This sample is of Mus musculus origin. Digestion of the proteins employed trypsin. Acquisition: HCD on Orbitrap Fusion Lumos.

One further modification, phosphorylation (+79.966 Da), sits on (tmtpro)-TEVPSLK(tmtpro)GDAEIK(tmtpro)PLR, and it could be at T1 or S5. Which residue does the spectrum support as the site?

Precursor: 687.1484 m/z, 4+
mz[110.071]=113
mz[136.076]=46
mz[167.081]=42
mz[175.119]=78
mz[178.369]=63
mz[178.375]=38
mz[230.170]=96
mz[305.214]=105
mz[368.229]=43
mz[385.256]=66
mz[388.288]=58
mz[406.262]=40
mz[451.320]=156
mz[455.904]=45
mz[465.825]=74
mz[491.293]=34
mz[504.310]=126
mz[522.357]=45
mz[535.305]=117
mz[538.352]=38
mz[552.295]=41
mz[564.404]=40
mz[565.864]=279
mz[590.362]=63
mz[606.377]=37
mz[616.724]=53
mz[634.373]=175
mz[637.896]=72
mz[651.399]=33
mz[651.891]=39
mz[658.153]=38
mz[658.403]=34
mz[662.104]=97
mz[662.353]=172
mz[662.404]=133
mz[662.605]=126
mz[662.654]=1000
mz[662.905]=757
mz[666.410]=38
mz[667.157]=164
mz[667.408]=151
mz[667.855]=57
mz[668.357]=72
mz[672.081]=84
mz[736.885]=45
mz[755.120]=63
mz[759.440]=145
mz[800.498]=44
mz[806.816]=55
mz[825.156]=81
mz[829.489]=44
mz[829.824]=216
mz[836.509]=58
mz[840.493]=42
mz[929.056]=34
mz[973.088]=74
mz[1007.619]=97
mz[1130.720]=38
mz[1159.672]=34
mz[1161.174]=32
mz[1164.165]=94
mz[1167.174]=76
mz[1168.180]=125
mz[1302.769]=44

(tmtpro)-TEVPS(ph)LK(tmtpro)GDAEIK(tmtpro)PLR, with S5 as the site. There is a fit between b1 at 406.262, b2 at 535.305 and b3 at 634.373 and S5, and none between b1 at 406.262, b2 at 535.305 and b3 at 634.373 and T1.

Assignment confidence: high, 99%
Interpreted peaks: precursor-H3PO4⁴⁺ = 662.654, precursor-H3PO4⁴⁺ 13C = 662.905, y7²⁺ = 565.864, b3 = 634.373, b9-H3PO4²⁺ = 759.440, b2 = 535.305, intact tag = 305.214, y13-H3PO4²⁺ = 1007.619, y1 = 175.119, y5²⁺ = 465.825, y3 = 385.256, y11³⁺ = 616.724, y9 = 1302.769, y3-NH3 = 368.229, b1 = 406.262, y9²⁺ = 651.891, y7 = 1130.720, a3 = 606.377